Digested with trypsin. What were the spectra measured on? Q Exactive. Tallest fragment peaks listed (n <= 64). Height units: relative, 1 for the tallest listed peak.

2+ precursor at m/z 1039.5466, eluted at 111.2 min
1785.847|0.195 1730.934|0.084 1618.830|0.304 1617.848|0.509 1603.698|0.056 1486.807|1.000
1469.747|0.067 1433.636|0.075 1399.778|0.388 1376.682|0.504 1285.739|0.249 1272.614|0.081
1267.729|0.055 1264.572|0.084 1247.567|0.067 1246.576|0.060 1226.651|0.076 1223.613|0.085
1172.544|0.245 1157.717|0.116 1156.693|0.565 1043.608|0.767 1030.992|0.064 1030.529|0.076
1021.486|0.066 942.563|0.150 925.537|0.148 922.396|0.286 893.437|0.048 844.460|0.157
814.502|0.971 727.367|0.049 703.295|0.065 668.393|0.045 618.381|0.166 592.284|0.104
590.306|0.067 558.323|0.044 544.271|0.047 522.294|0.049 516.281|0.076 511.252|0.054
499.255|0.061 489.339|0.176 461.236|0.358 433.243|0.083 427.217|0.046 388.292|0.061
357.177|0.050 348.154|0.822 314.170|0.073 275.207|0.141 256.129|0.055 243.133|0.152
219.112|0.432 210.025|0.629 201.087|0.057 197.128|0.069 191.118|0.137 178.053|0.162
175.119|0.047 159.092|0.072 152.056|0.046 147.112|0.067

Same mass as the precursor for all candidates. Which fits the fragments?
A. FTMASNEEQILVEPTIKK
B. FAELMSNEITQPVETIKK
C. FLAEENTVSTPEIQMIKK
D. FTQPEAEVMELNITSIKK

FAELMSNEITQPVETIKK, labeled B.

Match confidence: almost certain
Fragment matches: 1486.81 y13, 814.50 y7, 348.15 b3, 1043.61 y9, 1156.69 y10, 1617.85 y14, 219.11 b2, 1399.78 y12, 461.24 b4, 922.40 b8, 1285.74 y11, 489.34 y4, 618.38 y5, 243.13 EL internal, 942.56 y8, 925.54 y8-NH3, 275.21 y2, 191.12 a2, 592.28 b5, 1730.93 y15, 1264.57 b11, 433.24 a4, 1030.53 p-H2O++, 314.17 AEL internal, 197.13 PV internal, 1247.57 b11-NH3, 147.11 y1, 388.29 y3, 1246.58 b11-H2O, 201.09 AE internal, 1267.73 y11-H2O, 357.18 NEI internal, 427.22 PVET internal, 668.39 PVETIK internal